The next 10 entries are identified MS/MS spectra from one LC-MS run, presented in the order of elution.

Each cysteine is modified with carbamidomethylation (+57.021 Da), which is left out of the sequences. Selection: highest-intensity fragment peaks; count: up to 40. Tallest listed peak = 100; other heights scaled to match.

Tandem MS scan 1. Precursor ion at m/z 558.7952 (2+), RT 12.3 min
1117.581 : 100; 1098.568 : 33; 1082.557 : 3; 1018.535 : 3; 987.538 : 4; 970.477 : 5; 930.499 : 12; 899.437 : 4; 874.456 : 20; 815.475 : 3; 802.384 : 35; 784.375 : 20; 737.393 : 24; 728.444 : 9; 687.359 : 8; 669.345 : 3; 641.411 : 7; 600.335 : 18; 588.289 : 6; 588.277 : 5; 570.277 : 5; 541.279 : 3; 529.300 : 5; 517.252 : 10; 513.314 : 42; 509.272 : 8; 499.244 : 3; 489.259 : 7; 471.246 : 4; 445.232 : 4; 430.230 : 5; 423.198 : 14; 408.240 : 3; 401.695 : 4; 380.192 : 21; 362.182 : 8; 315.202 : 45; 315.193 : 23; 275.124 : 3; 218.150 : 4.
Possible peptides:
1. EIHHAVDPAK - confident
Modified residues: none
Formula: C49H77N15O15
Intensity explained: 52%
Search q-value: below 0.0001
Organism: Caulobacter vibrioides
Stretches of unproven order: none
Peak annotations:
y2 218.150
int. HH 275.124
y3 315.202
b3-H2O 362.182
b3 380.192
b7^2 401.695
int. HAVD 423.198
y4 430.230
int. HHAV 445.232
a4 489.259
b4-H2O 499.244
b4 517.252
y5 529.300
b5-H2O 570.277
b5 588.289
y6 600.335
b6-H2O 669.345
b6 687.359
y7 737.393
b7-H2O 784.375
b7 802.384
y8 874.456
b8 899.437
b9 970.477
y9 987.538
Probable co-eluting peptide: TSDSSKPLAGR [z=2] - y5 513.314, y6 641.411, y7 728.444, y8 815.475, y9 930.499

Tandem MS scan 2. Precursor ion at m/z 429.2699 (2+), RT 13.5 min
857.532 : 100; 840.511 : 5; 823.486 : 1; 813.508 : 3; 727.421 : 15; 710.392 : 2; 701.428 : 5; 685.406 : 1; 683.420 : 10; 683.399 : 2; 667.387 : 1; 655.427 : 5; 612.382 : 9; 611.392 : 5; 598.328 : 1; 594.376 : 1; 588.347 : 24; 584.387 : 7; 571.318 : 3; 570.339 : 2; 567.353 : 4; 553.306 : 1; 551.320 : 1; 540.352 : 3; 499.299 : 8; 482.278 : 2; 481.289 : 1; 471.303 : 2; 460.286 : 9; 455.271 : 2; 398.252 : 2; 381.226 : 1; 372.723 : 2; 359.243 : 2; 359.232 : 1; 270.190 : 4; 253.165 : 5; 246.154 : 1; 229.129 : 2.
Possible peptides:
1. LRQTIAR - confident
Modified residues: none
Formula: C36H68N14O10
Intensity explained: 85%
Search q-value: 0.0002
Organism: Caulobacter vibrioides
Stretches of unproven order: none
Peak annotations:
y2-NH3 229.129
y2 246.154
b2-NH3 253.165
b2 270.190
y3 359.243
y6^2 372.723
b3-NH3 381.226
b3 398.252
y4 460.286
a4 471.303
b4-H2O 481.289
b4-NH3 482.278
b4 499.299
y5-H2O 570.339
y5-NH3 571.318
a5 584.387
y5 588.347
b5-H2O 594.376
b5 612.382
a6 655.427
b6 683.420
y6-NH3 727.421
p 857.532

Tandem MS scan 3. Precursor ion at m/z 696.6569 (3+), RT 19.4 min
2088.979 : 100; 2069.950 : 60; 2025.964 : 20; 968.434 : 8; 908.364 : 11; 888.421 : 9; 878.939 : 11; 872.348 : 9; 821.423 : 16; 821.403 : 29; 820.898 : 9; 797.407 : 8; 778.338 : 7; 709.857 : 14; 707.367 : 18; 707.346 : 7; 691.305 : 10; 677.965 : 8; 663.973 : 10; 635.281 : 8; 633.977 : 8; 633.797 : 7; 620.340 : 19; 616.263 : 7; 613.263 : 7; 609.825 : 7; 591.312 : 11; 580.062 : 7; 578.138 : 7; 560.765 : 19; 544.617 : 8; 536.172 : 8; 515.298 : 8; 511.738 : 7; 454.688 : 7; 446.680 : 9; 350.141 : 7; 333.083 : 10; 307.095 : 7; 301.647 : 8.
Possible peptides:
1. DGCVHTHTLVM[Oxidation]NSSTGTVR - fairly confident
Modified residues: oxidation on M11
Formula: C83H138N28O31S2
Intensity explained: 29%
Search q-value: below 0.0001
Organism: Caulobacter vibrioides
Stretches of unproven order: D1-C3, V4-T6, H7-T8, L9-V10, T15-R19
Peak annotations:
b3 333.083
b8^2 454.688
y5-H2O 515.298
b10^2 560.765
y6 620.340
b12^2 691.305
y7 707.367
y13^2 709.857
b14^2 778.338
y8 821.403
b8 908.364
y9 968.434

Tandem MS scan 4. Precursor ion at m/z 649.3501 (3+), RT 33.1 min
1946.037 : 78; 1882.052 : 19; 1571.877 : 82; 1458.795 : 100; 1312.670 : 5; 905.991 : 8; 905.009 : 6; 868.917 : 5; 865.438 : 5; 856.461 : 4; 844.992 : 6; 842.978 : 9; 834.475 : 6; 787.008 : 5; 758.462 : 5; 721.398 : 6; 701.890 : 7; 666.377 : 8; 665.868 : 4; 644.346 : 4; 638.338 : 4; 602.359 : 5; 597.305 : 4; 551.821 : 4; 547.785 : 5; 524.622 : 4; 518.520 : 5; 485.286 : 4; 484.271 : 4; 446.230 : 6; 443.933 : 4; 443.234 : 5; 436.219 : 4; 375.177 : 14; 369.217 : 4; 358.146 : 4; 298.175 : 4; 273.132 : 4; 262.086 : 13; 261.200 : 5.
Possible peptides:
1. M[Oxidation]NLLGAEVRPVSSGTGTLK - fairly confident
Modified residues: oxidation on M1
Formula: C82H144N24O28S
Intensity explained: 67%
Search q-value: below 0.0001
Organism: Caulobacter vibrioides
Stretches of unproven order: M1-N2, G5-A6, E7-V8, R9-K19
Peak annotations:
b2 262.086
b3-NH3 358.146
b3 375.177
y11^2 551.821
y13^2 665.868
y15-NH3^2 721.398
y17-NH3^2 834.475
y17^2 842.978
y15 1458.795
y16 1571.877
p 1946.037

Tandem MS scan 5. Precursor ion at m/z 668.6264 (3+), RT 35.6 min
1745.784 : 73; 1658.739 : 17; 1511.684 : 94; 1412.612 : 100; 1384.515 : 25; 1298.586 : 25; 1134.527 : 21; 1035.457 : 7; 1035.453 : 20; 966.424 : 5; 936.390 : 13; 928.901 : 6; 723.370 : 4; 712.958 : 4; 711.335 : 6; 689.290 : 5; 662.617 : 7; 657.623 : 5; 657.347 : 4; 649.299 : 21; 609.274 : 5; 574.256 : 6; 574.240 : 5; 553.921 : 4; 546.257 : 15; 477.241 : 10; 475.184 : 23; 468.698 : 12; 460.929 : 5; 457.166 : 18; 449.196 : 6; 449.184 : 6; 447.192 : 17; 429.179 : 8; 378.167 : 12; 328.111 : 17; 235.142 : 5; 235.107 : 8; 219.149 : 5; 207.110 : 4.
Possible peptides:
1. EESFVDYVVDKDECNR - confident
Modified residues: only the fixed ones
Formula: C84H126N22O33S
Intensity explained: 70%
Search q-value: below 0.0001
Organism: Caulobacter vibrioides
Stretches of unproven order: D10-E13, C14-R16
Peak annotations:
int. SF 235.107
b3-H2O 328.111
int. VDY 378.167
y3 449.196
y7^2 468.698
b4-H2O 475.184
b5-H2O 574.256
y10^2 649.299
p-H2O^3 662.617
b6-H2O 689.290
y15-H2O^2 928.901
y7 936.390
y8 1035.453
y9 1134.527
y11 1412.612
y12 1511.684
y13 1658.739
y14 1745.784

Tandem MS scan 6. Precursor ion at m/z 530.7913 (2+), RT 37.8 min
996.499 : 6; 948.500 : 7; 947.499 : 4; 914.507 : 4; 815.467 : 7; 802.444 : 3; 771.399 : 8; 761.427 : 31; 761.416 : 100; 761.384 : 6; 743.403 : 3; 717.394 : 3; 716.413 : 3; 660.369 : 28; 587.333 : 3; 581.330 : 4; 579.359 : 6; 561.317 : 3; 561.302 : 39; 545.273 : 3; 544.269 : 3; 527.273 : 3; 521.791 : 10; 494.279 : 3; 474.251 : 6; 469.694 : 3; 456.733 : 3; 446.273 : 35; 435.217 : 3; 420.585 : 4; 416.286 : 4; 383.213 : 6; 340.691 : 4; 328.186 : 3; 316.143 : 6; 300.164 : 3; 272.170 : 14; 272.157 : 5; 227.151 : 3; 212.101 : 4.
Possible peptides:
1. LWTVDITGR - confident
Modified residues: none
Formula: C48H77N13O14
Intensity explained: 60%
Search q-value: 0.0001
Organism: Caulobacter vibrioides
Stretches of unproven order: I6-R9
Peak annotations:
int. VDI 328.186
b3-H2O 383.213
y4 446.273
y8^2 474.251
p-H2O^2 521.791
y5-NH3 544.269
y5 561.302
y6 660.369
y7-H2O 743.403
y7 761.416
y8 947.499

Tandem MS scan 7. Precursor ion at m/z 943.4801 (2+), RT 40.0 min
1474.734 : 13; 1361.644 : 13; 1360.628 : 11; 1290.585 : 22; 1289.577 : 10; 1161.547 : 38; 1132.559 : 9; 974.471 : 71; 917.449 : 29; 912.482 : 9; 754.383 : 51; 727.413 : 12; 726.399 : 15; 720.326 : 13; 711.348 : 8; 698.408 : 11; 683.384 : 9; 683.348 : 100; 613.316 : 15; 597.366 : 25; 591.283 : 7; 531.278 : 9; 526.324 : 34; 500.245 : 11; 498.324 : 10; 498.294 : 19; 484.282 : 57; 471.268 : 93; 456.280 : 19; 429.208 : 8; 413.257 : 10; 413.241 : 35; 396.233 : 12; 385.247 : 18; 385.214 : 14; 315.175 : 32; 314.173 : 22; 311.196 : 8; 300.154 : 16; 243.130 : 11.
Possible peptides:
1. IEAVIAEWGYAPDPQAR - confident
Modified residues: none
Formula: C86H128N22O26
Intensity explained: 61%
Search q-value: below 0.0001
Organism: Caulobacter vibrioides
Stretches of unproven order: I1-E2, P12-D13, P14-R17
Peak annotations:
b2 243.130
int. EAV 300.154
b3 314.173
a4 385.247
b4 413.241
y4 471.268
b5 526.324
b6 597.366
y6 683.348
a7 698.408
b7 726.399
y7 754.383
b8 912.482
y8 917.449
y9 974.471
b10 1132.559
y11 1289.577
y12 1360.628

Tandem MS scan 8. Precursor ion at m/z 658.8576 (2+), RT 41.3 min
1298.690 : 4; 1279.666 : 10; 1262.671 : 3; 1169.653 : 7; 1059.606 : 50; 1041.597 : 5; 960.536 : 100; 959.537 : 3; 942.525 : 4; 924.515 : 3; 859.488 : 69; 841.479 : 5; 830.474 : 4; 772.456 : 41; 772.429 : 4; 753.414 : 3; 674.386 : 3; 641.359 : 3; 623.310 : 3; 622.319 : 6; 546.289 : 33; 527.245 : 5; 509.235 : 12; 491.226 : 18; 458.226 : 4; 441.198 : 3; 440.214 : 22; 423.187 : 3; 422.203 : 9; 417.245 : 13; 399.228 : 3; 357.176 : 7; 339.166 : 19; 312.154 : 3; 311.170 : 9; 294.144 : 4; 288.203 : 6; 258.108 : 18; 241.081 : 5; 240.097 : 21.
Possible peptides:
1. EQVTSILEELR - confident
Modified residues: none
Formula: C56H97N15O21
Intensity explained: 81%
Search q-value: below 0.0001
Organism: Caulobacter vibrioides
Stretches of unproven order: E1-Q2, L10-R11
Peak annotations:
b2-H2O 240.097
b2-NH3 241.081
b2 258.108
y2 288.203
b3-H2O 339.166
b3 357.176
y3 417.245
b4-H2O 440.214
b4-NH3 441.198
b4 458.226
b5-H2O 527.245
y4 546.289
y5-H2O 641.359
b7-H2O 753.414
y6 772.456
y7-H2O 841.479
y7 859.488
y8-H2O 942.525
y8 960.536
y9-H2O 1041.597
y9 1059.606
y10-H2O 1169.653

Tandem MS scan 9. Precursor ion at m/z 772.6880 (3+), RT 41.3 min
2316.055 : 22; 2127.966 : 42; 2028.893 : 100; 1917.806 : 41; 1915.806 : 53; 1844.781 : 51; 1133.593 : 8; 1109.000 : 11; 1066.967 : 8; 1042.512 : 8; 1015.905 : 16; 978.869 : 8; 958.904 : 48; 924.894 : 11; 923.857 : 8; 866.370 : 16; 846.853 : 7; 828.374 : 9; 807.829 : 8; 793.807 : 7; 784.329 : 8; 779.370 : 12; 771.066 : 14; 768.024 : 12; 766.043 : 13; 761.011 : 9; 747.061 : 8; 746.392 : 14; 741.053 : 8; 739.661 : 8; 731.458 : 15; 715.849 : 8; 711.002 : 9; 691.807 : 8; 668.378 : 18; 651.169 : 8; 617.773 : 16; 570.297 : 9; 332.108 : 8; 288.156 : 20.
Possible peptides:
1. TSVLANYWM[Oxidation]HNGFLDMSGEK - fairly confident
Modified residues: oxidation on M9
Formula: C102H150N26O32S2
Intensity explained: 46%
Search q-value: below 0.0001
Organism: Caulobacter vibrioides
Stretches of unproven order: T1-S2, N6-Y7, W8-M9, H10-F13, L14-K20
Peak annotations:
b3 288.156
y11^2 617.773
y7 779.370
y13^2 784.329
y15 1844.781
y16 1915.806
y17 2028.893
y18 2127.966
p 2316.055

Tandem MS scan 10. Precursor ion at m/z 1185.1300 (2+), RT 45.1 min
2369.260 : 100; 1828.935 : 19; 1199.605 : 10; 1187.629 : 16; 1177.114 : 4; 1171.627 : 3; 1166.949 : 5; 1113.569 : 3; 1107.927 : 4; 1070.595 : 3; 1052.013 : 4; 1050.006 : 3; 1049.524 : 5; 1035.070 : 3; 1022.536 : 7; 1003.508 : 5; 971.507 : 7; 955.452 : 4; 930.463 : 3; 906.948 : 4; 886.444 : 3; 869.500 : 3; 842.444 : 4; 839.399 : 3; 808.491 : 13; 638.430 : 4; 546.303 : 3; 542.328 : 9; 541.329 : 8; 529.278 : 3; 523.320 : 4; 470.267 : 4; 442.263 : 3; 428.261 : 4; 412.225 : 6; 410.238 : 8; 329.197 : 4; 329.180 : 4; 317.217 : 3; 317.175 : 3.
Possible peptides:
1. VNTILPGIFNTPLM[Oxidation]NNAPEAVK - fairly confident
Modified residues: oxidation on M14
Formula: C106H173N27O32S
Intensity explained: 59%
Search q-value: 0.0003
Organism: Caulobacter vibrioides
Stretches of unproven order: V1-I4, P6-I8, F9-T11, P12-E19, A20-K22
Peak annotations:
y3 317.217
int. NTI 329.180
b4-H2O 410.238
int. NTIL 442.263
b5-H2O 523.320
int. PGIFN 529.278
b5 541.329
b8 808.491
y18^2 971.507
y11 1199.605
y17 1828.935
p 2369.260

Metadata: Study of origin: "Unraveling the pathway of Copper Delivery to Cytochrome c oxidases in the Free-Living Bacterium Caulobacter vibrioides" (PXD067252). Sample origin: Caulobacter vibrioides NA1000. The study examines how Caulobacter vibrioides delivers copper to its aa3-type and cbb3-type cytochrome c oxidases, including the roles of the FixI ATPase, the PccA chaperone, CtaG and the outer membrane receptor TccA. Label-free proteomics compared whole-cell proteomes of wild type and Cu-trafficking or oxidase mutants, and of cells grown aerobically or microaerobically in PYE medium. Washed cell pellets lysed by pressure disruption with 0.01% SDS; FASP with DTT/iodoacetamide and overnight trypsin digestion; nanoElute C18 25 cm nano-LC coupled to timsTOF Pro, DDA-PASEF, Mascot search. Recorded for this sample: strain: NA1000; material: whole cells. Cleavage enzyme: trypsin. Which instrument? timsTOF Pro.